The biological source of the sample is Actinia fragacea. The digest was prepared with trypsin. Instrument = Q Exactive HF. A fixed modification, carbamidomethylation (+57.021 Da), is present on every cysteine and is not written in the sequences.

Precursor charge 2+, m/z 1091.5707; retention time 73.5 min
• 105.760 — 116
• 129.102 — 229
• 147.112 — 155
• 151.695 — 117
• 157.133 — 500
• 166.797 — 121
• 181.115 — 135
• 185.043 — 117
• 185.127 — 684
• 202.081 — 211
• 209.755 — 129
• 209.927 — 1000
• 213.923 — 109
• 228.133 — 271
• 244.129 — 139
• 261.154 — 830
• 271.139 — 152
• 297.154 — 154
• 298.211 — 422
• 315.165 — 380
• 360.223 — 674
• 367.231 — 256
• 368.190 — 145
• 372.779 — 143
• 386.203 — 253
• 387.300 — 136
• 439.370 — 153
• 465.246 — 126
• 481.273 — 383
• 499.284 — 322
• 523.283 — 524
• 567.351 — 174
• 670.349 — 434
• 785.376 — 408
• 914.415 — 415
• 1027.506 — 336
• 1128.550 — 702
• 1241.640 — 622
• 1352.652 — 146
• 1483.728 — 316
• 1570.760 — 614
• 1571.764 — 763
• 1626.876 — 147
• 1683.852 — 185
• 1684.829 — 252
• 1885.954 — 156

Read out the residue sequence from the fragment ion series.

The neutral mass calculated from the precursor m/z 1091.5707 and charge 2+ is 2181.127 Da.

y ladder, read from the C-terminal end, beginning with water plus a proton (19.018):
y1 147.112: +128.094 = K
y2 261.154: +114.042 = N
y3 360.223: +99.069 = V
y4 523.283: +163.060 = Y
y5 670.349: +147.066 = F
y6 785.376: +115.027 = D
y7 914.415: +129.039 = E
y8 1027.506: +113.091 = L/I
y9 1128.550: +101.044 = T
y10 1241.640: +113.090 = L/I
y12 1483.728: +242.088 = possibly N + Q
y13 1570.760: +87.032 = S
y14 1683.852: +113.092 = L/I
Last y -> MH+ (whole peptide): 498.28 = an open gap

Series: b; read from: N-terminus; start: a proton (1.007):
b2 185.127: +184.120 = possibly A + L/I
b3 298.211: +113.084 = L/I
b5 499.284: +201.073 = possibly N + S

Putting the steps together: <gap 184.120>L<gap 201.073>LS<gap 242.088>LTLEDFYVNK. This is not a full sequence. L is written for L/I.

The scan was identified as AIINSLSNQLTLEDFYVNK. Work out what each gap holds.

AI weighs 184.121, for the gap of 184.120.
NS weighs 201.075, for the gap of 201.073.
NQ weighs 242.102, for the gap of 242.088.
The whole peptide comes to 2181.132 Da, against 2181.127 measured.

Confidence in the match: very high, 99%
Explained peaks: 129.102 (y1-H2O), 147.112 (y1), 157.133 (a2), 185.127 (b2), 202.081 (int NS), 228.133 (int IN), 244.129 (y2-NH3), 261.154 (y2), 297.154 (int INS-H2O), 298.211 (b3), 315.165 (int INS), 360.223 (y3), 481.273 (b5-H2O), 499.284 (b5), 523.283 (y4), 670.349 (y5), 785.376 (y6), 914.415 (y7), 1027.506 (y8), 1128.550 (y9), 1241.640 (y10), 1352.652 (y11-NH3), 1483.728 (y12), 1570.760 (y13), 1571.764 (y13 isotope), 1683.852 (y14)